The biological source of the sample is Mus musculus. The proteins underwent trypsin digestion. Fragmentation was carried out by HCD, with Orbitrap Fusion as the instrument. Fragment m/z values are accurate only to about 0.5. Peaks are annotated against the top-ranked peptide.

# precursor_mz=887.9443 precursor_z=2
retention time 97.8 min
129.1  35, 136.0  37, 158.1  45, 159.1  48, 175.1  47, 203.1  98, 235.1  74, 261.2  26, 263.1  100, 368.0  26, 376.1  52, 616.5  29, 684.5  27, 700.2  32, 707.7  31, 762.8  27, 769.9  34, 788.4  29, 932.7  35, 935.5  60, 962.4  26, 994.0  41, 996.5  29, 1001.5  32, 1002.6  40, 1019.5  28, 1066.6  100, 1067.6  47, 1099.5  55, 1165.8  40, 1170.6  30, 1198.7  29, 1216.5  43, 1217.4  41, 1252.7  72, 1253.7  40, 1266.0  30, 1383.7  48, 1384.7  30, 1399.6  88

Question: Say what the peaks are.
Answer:
m/z 788.4: y6+
m/z 935.5: y7+ +F
m/z 1066.6: y8+ +M
m/z 1165.8: y9+ +V
m/z 1252.7: y10+ +S
m/z 1399.6: y11+ +F
m/z 263.1: b2+ +DF
m/z 376.1: b3+ +L
m/z 129.1: y1-H2O+
m/z 235.1: a2+
m/z 1067.6: y8+ isotope
m/z 1253.7: y10+ isotope

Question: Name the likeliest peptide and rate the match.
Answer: DFLFSVMFEQVERK (secure, 99%)